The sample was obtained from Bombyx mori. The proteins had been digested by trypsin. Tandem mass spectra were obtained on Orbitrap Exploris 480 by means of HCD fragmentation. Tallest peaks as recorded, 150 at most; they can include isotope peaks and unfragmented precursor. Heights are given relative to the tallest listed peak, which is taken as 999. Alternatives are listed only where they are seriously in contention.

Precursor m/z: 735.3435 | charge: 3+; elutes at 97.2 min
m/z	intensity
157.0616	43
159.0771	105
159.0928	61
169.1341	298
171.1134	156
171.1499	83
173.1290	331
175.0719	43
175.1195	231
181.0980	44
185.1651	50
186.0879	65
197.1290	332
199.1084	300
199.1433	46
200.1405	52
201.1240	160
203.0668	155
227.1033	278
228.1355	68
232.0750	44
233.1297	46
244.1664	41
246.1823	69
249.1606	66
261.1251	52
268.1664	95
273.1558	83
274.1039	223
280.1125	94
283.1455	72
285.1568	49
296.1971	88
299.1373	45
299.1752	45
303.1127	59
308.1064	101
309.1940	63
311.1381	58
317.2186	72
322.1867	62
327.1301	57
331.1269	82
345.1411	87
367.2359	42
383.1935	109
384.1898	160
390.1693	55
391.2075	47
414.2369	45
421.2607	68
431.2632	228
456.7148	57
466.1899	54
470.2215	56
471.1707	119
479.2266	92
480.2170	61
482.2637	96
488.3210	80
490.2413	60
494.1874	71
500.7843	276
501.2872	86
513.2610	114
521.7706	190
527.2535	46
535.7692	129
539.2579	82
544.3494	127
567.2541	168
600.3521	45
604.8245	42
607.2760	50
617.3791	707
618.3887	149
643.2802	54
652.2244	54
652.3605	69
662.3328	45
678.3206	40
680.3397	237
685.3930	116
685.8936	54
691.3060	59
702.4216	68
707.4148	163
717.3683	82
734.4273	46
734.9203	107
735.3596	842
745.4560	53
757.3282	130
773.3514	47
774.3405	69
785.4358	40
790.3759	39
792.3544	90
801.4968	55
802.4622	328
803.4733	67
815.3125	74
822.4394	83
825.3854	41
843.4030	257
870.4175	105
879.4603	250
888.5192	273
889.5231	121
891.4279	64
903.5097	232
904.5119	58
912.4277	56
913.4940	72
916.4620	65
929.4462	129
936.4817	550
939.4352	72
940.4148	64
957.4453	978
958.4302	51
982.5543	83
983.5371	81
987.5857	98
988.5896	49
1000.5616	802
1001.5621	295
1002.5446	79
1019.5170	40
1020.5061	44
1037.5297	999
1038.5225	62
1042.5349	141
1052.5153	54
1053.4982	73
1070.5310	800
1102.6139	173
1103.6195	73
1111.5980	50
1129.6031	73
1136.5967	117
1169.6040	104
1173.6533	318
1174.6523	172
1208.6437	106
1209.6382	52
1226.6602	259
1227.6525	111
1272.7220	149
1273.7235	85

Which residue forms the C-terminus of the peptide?
Arginine [R].

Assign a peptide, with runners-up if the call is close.
SDAAC[Carbamidomethyl]FYYPEPTGQPVVFR, 0.99

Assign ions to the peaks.
ion	m/z
a2	175.0719
y1	175.1195
b2	203.0668
b3	274.1039
int(PVV)	296.1971
int(AAC[Carbamidomethyl])	303.1127
y5++	309.1940
y2	322.1867
b4-H2O	327.1301
b4	345.1411
int(PTGQ)	384.1898
int(YPE)	390.1693
y3	421.2607
int(C[Carbamidomethyl]FY)	471.1707
y9++	500.7843
y9++ isotope	501.2872
y5-NH3	600.3521
y11-H2O++	604.8245
y5	617.3791
y7-NH3	785.4358
y7	802.4622
b7	815.3125
y8	903.5097
y8 isotope	904.5119
y16-NH3++	957.4453
y9-H2O	982.5543
y9-NH3	983.5371
y9	1000.5616
y9 isotope	1001.5621
y10-H2O	1111.5980
y10	1129.6031
y11-H2O	1208.6437
y11-H2O isotope	1209.6382
y11	1226.6602
Likely also present: SINDHLYNLVTGGDYINAVK, charge 3, m/z 736.04; its peaks: b2 201.1240, y2 246.1823, y3 317.2186, y4 431.2632, y5 544.3494, b5 567.2541, b6 680.3397, y6 707.4148, y7 822.4394, b7 843.4030, y8 879.4603, y9 936.4817, y10 1037.5297, b9 1070.5310, y11 1136.5967, b10 1169.6040